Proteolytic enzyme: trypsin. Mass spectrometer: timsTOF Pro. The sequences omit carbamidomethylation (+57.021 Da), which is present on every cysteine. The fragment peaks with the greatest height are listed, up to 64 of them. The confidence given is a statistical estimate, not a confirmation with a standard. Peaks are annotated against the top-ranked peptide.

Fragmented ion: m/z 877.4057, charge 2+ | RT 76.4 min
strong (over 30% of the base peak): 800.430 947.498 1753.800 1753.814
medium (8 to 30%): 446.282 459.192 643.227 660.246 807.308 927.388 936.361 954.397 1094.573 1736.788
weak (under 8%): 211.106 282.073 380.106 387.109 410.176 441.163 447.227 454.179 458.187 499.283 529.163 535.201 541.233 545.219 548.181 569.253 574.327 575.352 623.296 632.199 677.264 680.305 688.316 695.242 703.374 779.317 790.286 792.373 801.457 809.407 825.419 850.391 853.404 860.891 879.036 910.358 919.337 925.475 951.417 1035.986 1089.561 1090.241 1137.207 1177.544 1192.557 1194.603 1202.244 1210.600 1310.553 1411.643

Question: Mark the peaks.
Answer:
446.282	y3
574.327	y4
703.374	y5
800.430	y6
947.498	y7
1094.573	y8
1411.643	y11
458.187	b4
545.219	b5
660.246	b6
807.308	b7
954.397	b8
1192.557	y9-NH3
211.106	b2-NH3
441.163	b4-NH3
643.227	b6-NH3
790.286	b7-NH3
936.361	b8-H2O
779.317	a7
1753.800	prec

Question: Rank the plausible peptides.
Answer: LNDDSDFFPEQWIK (prob. 99%)

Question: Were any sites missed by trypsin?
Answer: Missed cleavages: none.